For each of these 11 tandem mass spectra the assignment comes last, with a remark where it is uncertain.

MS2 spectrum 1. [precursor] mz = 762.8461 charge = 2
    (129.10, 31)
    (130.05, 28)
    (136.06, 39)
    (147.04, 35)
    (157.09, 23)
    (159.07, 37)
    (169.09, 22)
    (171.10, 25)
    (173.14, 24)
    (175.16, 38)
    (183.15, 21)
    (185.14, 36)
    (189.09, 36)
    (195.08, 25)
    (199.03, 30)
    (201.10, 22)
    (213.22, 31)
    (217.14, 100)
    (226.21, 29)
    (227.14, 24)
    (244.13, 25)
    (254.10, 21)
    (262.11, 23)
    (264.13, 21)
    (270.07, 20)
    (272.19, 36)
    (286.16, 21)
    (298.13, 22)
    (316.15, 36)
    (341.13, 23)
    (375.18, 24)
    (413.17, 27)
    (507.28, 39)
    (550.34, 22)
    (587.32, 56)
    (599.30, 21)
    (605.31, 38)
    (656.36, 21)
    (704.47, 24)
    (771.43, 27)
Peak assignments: 147.04 [y1 +K]; 262.11 [y2 +D]; 375.18 [y3 +L]; 587.32 [y5 +PD]; 605.31 [y10²⁺]; 217.14 [b2 +SE]; 316.15 [b3 +V]; 771.43 [b7]; 129.10 [y1-H2O]; 244.13 [y2-H2O]; 199.03 [b2-H2O]; 298.13 [b3-H2O]; 189.09 [a2]; 656.36 [b6 or y6-H3PO4]
Best candidate: SEVLNIDS(ph)PDLDK, probability 99%
Mods: phosphorylation on S8
Mass error: +1.3 ppm
Precursor neutral mass: 1523.678 Da

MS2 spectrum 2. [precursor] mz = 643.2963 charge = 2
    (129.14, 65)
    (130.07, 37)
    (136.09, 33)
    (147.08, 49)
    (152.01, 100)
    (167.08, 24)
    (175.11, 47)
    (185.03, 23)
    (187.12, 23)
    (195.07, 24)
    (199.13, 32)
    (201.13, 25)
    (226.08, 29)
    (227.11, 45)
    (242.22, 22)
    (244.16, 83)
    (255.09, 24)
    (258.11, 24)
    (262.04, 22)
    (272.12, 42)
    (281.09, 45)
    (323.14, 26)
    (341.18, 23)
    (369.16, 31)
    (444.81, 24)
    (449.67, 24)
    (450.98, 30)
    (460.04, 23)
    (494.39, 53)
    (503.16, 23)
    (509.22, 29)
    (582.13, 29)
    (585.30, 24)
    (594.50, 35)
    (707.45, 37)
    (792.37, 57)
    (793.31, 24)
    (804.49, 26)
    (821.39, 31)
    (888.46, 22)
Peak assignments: 147.08 [y1 +K]; 244.16 [y2 +P]; 707.45 [y6]; 821.39 [y7 +N]; 460.04 [y8²⁺ +P]; 201.13 [b2 +IS]; 129.14 [y1-H2O]; 226.08 [y2-H2O]; 341.18 [y3-NH3]; 494.39 [y9-H3PO4²⁺]; 594.50 [parent-H3PO4²⁺]
Best candidate: ISS(ph)PNTFTNPK, probability 90%; alternatively IS(ph)SPNTFTNPK, probability 10%
Mods: phosphorylation on S3
Mass error: +2.3 ppm
Precursor neutral mass: 1284.578 Da

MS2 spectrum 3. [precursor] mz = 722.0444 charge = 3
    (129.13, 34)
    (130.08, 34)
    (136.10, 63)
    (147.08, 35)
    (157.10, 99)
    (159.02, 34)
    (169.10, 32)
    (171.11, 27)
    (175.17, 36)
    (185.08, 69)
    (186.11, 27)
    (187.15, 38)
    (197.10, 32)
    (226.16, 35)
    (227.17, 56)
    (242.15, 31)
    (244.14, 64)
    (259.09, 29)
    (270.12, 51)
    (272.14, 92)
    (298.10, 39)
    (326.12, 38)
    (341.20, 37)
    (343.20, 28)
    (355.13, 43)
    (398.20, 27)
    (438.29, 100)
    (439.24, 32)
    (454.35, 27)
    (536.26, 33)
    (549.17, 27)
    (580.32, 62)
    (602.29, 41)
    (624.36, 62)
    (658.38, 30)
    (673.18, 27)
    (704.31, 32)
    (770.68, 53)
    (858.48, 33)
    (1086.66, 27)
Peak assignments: nothing assigned
Best candidate: unassigned
Precursor neutral mass: 2163.111 Da

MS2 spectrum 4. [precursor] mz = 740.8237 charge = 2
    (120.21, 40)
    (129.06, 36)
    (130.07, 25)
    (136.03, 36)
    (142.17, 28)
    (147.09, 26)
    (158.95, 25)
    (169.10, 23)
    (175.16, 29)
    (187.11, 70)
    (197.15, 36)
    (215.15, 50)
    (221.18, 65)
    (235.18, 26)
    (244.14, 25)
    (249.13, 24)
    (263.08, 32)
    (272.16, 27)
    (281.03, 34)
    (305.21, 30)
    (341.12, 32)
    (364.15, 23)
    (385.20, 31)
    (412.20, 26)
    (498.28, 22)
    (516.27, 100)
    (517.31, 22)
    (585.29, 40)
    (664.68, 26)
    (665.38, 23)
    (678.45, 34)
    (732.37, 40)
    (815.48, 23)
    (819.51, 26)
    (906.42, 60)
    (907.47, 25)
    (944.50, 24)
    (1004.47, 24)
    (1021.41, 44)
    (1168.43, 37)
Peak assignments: 147.09 [y1 +K]; 305.21 [y3 +TG]; 516.27 [y5 +PN]; 1004.47 [y9]; 215.15 [b2 +LT]; 129.06 [y1-H2O]; 498.28 [y5-H2O]; 585.29 [y6-H3PO4]; 665.38 [y6-H2O]; 819.51 [y8-H3PO4]; 906.42 [y9-H3PO4]; 1021.41 [y10-H3PO4]; 1168.43 [y11-H3PO4]; 197.15 [b2-H2O]; 187.11 [a2]; 120.21 [imm. F]; 517.31 [y5+i]; 907.47 [y9-H3PO4+i]
Best candidate: LTFDSSFS(ph)PNTGK, probability 98%
Mods: phosphorylation on S8
Mass error: +3.1 ppm
Precursor neutral mass: 1479.633 Da

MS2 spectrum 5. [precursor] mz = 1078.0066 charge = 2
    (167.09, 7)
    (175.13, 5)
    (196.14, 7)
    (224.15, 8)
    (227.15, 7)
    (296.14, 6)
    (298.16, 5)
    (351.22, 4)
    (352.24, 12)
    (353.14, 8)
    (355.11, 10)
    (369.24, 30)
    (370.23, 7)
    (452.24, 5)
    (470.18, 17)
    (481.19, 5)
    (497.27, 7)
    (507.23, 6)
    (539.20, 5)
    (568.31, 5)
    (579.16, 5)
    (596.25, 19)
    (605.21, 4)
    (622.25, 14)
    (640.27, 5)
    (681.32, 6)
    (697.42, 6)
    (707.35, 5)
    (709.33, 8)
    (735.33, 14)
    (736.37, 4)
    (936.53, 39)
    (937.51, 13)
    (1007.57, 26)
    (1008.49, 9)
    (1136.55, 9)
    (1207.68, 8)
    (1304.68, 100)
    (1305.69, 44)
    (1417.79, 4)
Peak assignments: 175.13 [y1 +R]; 369.24 [y3 +PP]; 497.27 [y4 +Q]; 596.25 [y5 +V]; 697.42 [y6 +T]; 936.53 [y9 +PAA]; 1007.57 [y10 +A]; 1136.55 [y11 +E]; 1207.68 [y12 +A]; 1304.68 [y13 +P]; 1417.79 [y14 +L]; 709.33 [y14²⁺]; 351.22 [y3-H2O]; 352.24 [y3-NH3]; 605.21 [b5-H2O]; 640.27 [b6-H3PO4]; 370.23 [y3+i]; 937.51 [y9+i]; 1008.49 [y10+i]; 1305.69 [y13+i]
Best candidate: TS(ph)PEQDLPAEAPAATVQPPR, probability 85%; alternatively T(ph)SPEQDLPAEAPAATVQPPR, probability 15%
Mods: phosphorylation on S2
Mass error: -0.4 ppm
Precursor neutral mass: 2153.999 Da

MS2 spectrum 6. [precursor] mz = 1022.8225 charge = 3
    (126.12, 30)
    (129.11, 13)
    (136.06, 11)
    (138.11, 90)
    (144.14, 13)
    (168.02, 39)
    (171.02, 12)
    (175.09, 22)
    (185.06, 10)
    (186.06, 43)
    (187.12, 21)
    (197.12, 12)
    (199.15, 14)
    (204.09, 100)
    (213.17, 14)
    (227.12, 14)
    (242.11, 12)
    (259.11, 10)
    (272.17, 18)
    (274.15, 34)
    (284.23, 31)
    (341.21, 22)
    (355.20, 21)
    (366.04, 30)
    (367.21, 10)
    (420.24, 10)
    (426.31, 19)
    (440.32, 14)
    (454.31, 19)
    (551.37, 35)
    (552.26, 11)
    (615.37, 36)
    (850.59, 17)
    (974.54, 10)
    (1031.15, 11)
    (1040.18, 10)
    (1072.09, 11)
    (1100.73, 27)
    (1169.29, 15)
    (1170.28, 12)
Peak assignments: nothing assigned
Best candidate: no reliable match
Precursor neutral mass: 3065.446 Da

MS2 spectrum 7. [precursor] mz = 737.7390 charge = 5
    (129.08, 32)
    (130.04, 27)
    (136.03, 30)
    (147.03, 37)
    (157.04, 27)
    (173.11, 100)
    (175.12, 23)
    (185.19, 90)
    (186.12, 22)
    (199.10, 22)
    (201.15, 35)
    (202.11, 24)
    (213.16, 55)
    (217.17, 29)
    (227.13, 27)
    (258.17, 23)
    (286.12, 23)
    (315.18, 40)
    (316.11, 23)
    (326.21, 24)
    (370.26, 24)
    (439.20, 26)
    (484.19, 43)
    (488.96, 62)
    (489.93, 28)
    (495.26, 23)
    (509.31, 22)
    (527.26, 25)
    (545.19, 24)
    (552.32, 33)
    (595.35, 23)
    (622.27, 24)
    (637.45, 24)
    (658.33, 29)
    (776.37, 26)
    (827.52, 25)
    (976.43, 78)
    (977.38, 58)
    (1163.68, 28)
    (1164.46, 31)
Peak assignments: nothing assigned
Best candidate: no reliable match
Precursor neutral mass: 3683.659 Da

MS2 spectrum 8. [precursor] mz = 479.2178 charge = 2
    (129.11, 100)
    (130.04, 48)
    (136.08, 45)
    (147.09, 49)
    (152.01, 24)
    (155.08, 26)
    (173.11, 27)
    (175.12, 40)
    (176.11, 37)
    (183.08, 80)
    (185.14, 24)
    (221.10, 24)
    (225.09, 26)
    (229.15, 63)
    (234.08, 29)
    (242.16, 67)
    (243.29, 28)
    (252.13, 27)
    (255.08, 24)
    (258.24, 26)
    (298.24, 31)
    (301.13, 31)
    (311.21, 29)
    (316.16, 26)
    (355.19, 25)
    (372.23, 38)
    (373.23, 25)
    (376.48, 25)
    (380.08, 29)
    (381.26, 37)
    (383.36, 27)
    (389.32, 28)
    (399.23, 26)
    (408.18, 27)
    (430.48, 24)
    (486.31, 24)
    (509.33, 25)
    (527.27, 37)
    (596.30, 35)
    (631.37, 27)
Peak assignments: nothing assigned
Best candidate: no reliable match
Precursor neutral mass: 956.421 Da

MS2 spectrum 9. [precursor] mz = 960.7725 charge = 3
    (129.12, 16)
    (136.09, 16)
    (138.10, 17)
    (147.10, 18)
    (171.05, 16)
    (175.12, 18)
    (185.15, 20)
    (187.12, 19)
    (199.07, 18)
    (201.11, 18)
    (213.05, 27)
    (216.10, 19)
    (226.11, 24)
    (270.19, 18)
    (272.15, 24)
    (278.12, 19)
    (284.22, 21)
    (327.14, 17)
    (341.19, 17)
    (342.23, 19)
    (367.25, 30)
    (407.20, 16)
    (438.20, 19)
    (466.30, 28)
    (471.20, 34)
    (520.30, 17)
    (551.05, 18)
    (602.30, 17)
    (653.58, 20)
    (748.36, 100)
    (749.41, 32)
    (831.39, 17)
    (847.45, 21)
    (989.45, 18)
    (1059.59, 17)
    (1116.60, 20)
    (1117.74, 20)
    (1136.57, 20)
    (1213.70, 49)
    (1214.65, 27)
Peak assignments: nothing assigned
Best candidate: unidentified
Precursor neutral mass: 2879.296 Da

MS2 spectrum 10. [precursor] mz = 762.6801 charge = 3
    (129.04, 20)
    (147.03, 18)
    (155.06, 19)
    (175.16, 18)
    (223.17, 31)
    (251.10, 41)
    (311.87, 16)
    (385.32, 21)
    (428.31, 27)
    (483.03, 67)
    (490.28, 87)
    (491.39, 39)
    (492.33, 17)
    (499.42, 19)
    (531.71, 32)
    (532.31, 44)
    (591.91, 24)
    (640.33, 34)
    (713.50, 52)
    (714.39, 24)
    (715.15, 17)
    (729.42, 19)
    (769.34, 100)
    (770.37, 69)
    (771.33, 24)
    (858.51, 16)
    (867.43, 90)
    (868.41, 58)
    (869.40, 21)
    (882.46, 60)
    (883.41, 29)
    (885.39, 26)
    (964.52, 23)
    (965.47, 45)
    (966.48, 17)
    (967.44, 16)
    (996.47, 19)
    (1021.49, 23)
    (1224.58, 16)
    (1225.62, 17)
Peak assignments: 175.16 [y1 +R]; 490.28 [y4 +PMS]; 868.41 [y8]; 965.47 [y9 +P]; 531.71 [y10²⁺ +P]; 251.10 [b2 +HI]; 640.33 [b6]; 769.34 [b7 +E]; 385.32 [b7²⁺]; 882.46 [b8 +L]; 1224.58 [b12]; 867.43 [y9-H3PO4]; 964.52 [y10-H3PO4]; 1021.49 [y11-H3PO4]; 311.87 [b6-H2O²⁺]; 729.42 [b15-H2O²⁺]; 223.17 [a2]; 483.03 [y10-H3PO4²⁺ or y9²⁺]; 491.39 [y4+i]; 869.40 [y8+i]; 883.41 [b8+i]; 966.48 [y9+i]
Best candidate: HISSSQELLGDGPPGPGS(ph)PMSR, probability 98%
Mods: phosphorylation on S18
Mass error: +1.6 ppm
Precursor neutral mass: 2285.018 Da

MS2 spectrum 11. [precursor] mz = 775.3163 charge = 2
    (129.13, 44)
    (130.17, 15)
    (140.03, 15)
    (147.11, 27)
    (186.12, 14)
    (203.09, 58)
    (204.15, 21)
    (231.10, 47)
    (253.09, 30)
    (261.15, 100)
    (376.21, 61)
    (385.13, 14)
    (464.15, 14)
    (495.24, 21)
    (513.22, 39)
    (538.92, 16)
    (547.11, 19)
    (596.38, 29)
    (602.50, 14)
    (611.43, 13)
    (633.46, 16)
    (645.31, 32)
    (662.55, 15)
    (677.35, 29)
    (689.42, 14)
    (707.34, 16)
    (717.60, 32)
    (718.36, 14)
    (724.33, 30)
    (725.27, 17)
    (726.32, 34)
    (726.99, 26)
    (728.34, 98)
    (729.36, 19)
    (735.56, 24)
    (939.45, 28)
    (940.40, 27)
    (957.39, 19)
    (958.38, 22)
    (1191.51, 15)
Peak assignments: 147.11 [y1 +K]; 204.15 [y2 +G]; 261.15 [y3 +G]; 376.21 [y4 +D]; 513.22 [y5 +H]; 724.33 [y7 +PN]; 231.10 [b2 +TE]; 645.31 [b5 +EER]; 129.13 [y1-H2O]; 186.12 [y2-H2O]; 495.24 [y5-H2O]; 707.34 [y7-NH3]; 611.43 [y11-H3PO4²⁺]; 728.34 [b6-H3PO4]; 939.45 [b8-H3PO4]; 538.92 [b9-H3PO4²⁺]; 1191.51 [b10-H3PO4]; 203.09 [a2]; 726.32 [parent-H3PO4²⁺]; 725.27 [y7+i]; 729.36 [b6-H3PO4+i]
Best candidate: TEEERT(ph)PNHDGGK, probability 99%
Mods: phosphorylation on T6
Mass error: -1.6 ppm
Precursor neutral mass: 1548.618 Da

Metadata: The specimen is from Mus musculus. Mass spectrometer used: Orbitrap Fusion Lumos. Fragments were measured at unit resolution, so match them within 0.5 m/z.